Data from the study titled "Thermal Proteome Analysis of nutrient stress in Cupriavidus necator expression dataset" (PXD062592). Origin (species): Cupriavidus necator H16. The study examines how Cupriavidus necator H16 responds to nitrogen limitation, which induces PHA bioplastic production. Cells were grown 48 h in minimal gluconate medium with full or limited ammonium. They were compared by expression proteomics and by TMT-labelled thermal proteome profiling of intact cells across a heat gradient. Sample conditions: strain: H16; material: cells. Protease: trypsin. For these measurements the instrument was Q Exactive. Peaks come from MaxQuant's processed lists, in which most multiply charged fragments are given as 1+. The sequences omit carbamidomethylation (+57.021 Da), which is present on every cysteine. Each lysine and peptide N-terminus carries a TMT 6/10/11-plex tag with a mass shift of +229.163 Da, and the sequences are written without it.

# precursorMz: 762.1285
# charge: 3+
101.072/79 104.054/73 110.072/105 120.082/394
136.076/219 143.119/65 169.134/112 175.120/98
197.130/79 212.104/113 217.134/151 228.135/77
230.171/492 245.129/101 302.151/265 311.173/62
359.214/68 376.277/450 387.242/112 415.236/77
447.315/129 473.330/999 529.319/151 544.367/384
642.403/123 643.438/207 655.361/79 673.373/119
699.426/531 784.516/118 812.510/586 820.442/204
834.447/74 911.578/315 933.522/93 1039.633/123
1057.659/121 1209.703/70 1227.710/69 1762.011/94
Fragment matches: 101.072 is Q immonium | 120.082 is F immonium | 217.134 is int(PF-CO) | 228.135 is int(VQ) | 230.171 is intact tag | 245.129 is int(PF) | 302.151 is int(PFG) | 359.214 is b1+ | 376.277 is y1+ | 415.236 is int(PFGL) | 473.330 is y2+ | 529.319 is b3+ | 544.367 is y3+ | 642.403 is b4+ | 643.438 is y4+ | 699.426 is b5+ | 784.516 is a6+ | 812.510 is b6+ | 911.578 is b7+ | 1039.633 is b8+ | 1057.659 is y8+ | 1209.703 is b10-H2O+ | 1227.710 is b10+
Sequences that fit:
#1 ELGIGIVQTSPFGLVAPK	99%
Modified residues: only the fixed ones; Error: +1.3 ppm; Intensity explained: 76%; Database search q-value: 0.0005; Residues the ladder does not order: L2-G3, T9-S10, P11-L14